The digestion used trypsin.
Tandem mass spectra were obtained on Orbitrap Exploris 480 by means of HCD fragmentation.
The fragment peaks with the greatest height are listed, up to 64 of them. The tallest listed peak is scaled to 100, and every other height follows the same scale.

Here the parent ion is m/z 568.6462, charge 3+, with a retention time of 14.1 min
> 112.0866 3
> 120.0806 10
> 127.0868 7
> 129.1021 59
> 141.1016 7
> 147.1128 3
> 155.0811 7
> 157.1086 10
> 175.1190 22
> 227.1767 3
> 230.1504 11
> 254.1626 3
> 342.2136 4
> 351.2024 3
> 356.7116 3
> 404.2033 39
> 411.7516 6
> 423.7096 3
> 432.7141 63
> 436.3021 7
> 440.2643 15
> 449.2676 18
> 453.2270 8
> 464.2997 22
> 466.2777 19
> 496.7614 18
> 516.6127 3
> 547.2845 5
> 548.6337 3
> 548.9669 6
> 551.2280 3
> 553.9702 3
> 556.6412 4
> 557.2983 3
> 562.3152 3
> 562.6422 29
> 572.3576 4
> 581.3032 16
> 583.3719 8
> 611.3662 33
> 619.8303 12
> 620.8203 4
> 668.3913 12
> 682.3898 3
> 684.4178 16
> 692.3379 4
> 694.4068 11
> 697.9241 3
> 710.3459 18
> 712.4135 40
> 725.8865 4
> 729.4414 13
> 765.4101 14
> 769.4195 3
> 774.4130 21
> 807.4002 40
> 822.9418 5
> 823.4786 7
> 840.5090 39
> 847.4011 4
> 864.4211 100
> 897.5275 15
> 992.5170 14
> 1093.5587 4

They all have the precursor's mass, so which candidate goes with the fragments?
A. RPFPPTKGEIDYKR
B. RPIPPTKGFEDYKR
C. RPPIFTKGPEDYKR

Answer: C (RPPIFTKGPEDYKR). The matched b and y ions number 9 for A, 12 for B and 26 for C.

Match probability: 0.99
Assigned peaks: 175.1190 y1+ | 466.2777 y3+ | 581.3032 y4+ | 710.3459 y5+ | 807.4002 y6+ | 404.2033 y6++ | 864.4211 y7+ | 432.7141 y7++ | 992.5170 y8+ | 496.7614 y8++ | 1093.5587 y9+ | 547.2845 y9++ | 620.8203 y10++ | 725.8865 y12++ | 774.4130 y13++ | 516.6127 y13+++ | 254.1626 b2+ | 464.2997 b4+ | 611.3662 b5+ | 712.4135 b6+ | 356.7116 b6++ | 840.5090 b7+ | 897.5275 b8+ | 449.2676 b8++ | 562.3152 b10++ | 619.8303 b11++ | 765.4101 b13++ | 157.1086 y1-H2O+ | 692.3379 y5-H2O+ | 847.4011 y7-NH3+ | 423.7096 y7-H2O++ | 694.4068 b6-H2O+ | 823.4786 b7-NH3+ | 411.7516 b7-H2O++ | 440.2643 b8-H2O++ | 436.3021 a4+ | 583.3719 a5+ | 684.4178 a6+ | 562.6422 parent-H2O+++ | 127.0868 internal-GP-CO | 155.0811 internal-GP | 230.1504 internal-TK | 112.0866 R-NH3 immonium | 120.0806 F immonium